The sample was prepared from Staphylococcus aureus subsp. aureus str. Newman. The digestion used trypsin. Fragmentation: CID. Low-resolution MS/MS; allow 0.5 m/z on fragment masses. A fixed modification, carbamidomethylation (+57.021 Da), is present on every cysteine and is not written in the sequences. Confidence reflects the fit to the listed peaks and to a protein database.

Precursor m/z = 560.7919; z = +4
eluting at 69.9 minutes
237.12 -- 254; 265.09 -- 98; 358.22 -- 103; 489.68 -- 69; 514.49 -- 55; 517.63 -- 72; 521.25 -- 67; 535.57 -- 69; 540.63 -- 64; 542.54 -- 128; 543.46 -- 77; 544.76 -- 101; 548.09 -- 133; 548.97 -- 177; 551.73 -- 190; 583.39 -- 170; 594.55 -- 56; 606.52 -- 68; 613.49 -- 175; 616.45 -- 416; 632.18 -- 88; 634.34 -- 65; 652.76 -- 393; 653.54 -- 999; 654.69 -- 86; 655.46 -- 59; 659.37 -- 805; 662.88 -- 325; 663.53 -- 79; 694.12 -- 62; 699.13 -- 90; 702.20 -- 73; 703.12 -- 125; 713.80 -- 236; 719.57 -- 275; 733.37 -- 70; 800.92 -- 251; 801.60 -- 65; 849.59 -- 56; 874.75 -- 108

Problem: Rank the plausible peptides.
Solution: TYEVM[Oxidation]YIVR[Label:13C(6)15N(4)]PNIEEDAK[Label:13C(6)15N(2)]K[Label:13C(6)15N(2)] (0.99)

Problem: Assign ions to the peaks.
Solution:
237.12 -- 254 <a2+>; 265.09 -- 98 <b2+>; 358.22 -- 103 <unassigned>; 489.68 -- 69 <unassigned>; 514.49 -- 55 <unassigned>; 517.63 -- 72 <unassigned>; 521.25 -- 67 <y9-H2O++>; 535.57 -- 69 <unassigned>; 540.63 -- 64 <unassigned>; 542.54 -- 128 <unassigned>; 543.46 -- 77 <unassigned>; 544.76 -- 101 <unassigned>; 548.09 -- 133 <unassigned>; 548.97 -- 177 <unassigned>; 551.73 -- 190 <unassigned>; 583.39 -- 170 <unassigned>; 594.55 -- 56 <unassigned>; 606.52 -- 68 <y5+>; 613.49 -- 175 <y10++>; 616.45 -- 416 <y15+++>; 632.18 -- 88 <unassigned>; 634.34 -- 65 <unassigned>; 652.76 -- 393 <unassigned>; 653.54 -- 999 <unassigned>; 654.69 -- 86 <unassigned>; 655.46 -- 59 <unassigned>; 659.37 -- 805 <y16+++>; 662.88 -- 325 <y11++>; 663.53 -- 79 <unassigned>; 694.12 -- 62 <unassigned>; 699.13 -- 90 <unassigned>; 702.20 -- 73 <unassigned>; 703.12 -- 125 <unassigned>; 713.80 -- 236 <y17+++>; 719.57 -- 275 <y12++>; 733.37 -- 70 <unassigned>; 800.92 -- 251 <y13++>; 801.60 -- 65 <unassigned>; 849.59 -- 56 <unassigned>; 874.75 -- 108 <y14++>